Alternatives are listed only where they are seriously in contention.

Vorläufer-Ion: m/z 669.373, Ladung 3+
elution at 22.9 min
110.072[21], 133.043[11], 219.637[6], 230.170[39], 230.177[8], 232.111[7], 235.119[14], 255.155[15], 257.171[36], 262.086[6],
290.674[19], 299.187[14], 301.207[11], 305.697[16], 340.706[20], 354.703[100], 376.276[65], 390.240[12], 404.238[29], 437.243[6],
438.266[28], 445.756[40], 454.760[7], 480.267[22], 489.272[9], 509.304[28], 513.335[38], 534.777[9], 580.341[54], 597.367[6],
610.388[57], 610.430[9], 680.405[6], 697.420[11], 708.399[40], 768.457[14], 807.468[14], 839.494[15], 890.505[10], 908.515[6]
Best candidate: (+229.16)-AHAAQVTC(+57.02)VAASPHK(+229.16) - 0.99
Molecular formula: C81[13C]8H146N24[15N]2O24S
Monoisotopic mass: 2005.0933 Da
Bonds covered: 14 of 14
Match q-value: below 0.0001
Source protein: Methylosome protein WDR77 (WDR77, Q9BQA1)
Species: Homo sapiens
Annotation:
* 376.276 = y1
* 513.335 = y2
* 257.171 = y2^2+
* 610.388 = y3
* 305.697 = y3^2+
* 697.420 = y4
* 768.457 = y5
* 839.494 = y6
* 301.207 = b1
* 438.266 = b2
* 219.637 = b2^2+
* 509.304 = b3
* 255.155 = b3^2+
* 580.341 = b4
* 290.674 = b4^2+
* 708.399 = b5
* 354.703 = b5^2+
* 807.468 = b6
* 404.238 = b6^2+
* 908.515 = b7
* 454.760 = b7^2+
* 534.777 = b8^2+
* 890.505 = b7-18
* 445.756 = b7-18^2+
* 680.405 = a5
* 235.119 = int(PH)
* 262.086 = int(TC(+57.02))
* 110.072 = H immonium
* 133.043 = C(cam) immonium
* 230.170 = tag ion

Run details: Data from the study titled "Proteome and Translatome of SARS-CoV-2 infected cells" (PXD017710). Sample: Homo sapiens. Experimental condition: run type: fraction series; material: cells; fraction: 7. The proteins were cleaved with trypsin. The peptide ions were fragmented by HCD; the mass spectrometer was Q Exactive HF.